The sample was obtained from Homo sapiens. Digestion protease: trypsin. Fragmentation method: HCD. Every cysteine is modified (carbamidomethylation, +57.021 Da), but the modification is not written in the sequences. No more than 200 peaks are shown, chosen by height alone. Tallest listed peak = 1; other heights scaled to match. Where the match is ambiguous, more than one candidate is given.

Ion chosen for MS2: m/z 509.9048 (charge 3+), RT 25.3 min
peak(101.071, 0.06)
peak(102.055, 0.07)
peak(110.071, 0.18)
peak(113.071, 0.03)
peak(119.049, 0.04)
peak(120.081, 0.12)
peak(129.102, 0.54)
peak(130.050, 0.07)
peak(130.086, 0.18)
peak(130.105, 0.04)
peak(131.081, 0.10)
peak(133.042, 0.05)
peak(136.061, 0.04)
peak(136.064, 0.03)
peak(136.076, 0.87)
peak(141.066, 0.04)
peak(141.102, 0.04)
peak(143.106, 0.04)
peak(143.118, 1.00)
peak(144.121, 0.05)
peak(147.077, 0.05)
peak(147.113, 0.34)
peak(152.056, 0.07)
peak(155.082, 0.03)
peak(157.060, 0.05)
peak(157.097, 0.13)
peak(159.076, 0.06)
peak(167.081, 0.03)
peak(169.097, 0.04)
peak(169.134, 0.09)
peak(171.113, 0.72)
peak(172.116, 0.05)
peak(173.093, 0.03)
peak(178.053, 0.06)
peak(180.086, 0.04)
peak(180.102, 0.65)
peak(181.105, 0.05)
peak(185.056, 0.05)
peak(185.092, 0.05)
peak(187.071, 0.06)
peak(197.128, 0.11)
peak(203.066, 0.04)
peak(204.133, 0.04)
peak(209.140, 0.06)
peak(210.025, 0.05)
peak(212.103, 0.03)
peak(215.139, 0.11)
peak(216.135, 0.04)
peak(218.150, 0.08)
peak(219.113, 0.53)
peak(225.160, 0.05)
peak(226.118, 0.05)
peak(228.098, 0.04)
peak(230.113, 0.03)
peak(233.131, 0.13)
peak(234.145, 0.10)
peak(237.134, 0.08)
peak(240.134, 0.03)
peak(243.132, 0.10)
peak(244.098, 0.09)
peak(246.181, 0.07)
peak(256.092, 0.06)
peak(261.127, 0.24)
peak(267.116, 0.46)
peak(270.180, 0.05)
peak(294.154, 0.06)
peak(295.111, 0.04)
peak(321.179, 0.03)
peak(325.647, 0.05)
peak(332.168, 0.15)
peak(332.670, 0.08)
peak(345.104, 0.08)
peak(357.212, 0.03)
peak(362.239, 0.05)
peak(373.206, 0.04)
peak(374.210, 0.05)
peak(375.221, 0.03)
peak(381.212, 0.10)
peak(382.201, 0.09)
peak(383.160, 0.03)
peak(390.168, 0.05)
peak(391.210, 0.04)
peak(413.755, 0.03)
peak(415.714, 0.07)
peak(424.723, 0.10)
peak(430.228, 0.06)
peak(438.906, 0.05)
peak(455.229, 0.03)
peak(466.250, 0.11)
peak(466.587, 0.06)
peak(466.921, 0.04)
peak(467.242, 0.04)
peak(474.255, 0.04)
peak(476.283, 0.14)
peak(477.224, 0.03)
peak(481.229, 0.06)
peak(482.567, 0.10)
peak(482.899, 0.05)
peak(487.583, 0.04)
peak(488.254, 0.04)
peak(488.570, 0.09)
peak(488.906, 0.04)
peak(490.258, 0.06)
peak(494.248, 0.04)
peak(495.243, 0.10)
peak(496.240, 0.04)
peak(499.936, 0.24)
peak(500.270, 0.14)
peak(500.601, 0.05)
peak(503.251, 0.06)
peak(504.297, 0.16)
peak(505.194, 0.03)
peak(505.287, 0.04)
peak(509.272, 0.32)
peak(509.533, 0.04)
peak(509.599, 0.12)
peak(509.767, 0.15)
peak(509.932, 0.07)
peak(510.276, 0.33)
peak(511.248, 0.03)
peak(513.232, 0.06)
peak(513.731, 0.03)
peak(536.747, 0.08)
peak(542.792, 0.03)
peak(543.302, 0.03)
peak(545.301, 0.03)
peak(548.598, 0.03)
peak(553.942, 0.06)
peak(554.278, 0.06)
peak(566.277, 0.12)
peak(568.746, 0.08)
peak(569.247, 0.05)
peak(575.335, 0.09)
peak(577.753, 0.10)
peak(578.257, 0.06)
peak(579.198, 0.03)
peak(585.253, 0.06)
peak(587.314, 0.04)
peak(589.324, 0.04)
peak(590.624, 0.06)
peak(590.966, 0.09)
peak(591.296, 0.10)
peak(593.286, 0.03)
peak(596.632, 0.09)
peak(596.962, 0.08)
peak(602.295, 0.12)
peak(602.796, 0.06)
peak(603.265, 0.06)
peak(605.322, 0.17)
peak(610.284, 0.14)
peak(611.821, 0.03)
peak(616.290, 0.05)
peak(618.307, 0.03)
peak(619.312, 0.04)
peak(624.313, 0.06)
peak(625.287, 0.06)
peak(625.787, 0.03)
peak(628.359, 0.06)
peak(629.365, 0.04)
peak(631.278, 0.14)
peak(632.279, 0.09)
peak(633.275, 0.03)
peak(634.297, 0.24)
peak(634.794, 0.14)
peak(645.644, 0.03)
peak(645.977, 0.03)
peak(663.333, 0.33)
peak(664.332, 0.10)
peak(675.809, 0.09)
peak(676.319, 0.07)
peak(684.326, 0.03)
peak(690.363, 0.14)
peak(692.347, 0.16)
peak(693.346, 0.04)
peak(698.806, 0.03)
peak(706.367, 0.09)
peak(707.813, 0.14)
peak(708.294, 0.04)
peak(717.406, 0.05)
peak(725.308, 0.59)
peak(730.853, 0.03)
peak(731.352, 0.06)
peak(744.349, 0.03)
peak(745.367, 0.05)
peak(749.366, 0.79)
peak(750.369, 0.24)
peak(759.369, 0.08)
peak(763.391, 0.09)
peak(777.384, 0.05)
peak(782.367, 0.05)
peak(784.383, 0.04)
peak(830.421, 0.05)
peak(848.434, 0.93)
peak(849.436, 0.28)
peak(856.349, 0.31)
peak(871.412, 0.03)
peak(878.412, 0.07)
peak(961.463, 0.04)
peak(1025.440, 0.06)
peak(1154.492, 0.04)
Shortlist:
#1 LM(+15.99)IEM(+15.99)DGTENKSK, probability 99%
Molecular formula: C61H106N16O25S2 | Calculated mass: 1526.6956 Da | Bond coverage: 12 of 12 | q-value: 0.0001 | Protein: Alpha-enolase (ENO1, P06733) | Organism: Homo sapiens | Residues the ladder does not order: none
Peak identities:
y1: 147.113
y2: 234.145
y3: 362.239
y4: 476.283
y5: 605.322
y6: 706.367
y7: 763.391
y7++: 382.201
y8: 878.412
y9++: 513.232
y10: 1154.492
y10++: 577.753
y11++: 634.297
y12++: 707.813
b2: 261.127
b3: 374.210
b4: 503.251
y1-H2O: 129.102
y1-NH3: 130.086
y2-H2O: 216.135
y5-H2O: 587.314
y9-CH4SO: 961.463
y9-CH4SO++: 481.229
y10-H2O++: 568.746
y11-CH4SO++: 602.295
y11-H2O++: 625.287
y12-CH4SO++: 675.809
y12-H2O++: 698.806
b2-CH4SO: 197.128
a2: 233.131
p-CH4SO+++: 488.570
imm(E): 102.055
y1-H2O isotope: 130.105
p-CH4SO+++ isotope: 488.906
y9++ isotope: 513.731
y10-H2O++ isotope: 569.247
y10++ isotope: 578.257
y11-CH4SO++ isotope: 602.796
y11-H2O++ isotope: 625.787
y11++ isotope: 634.794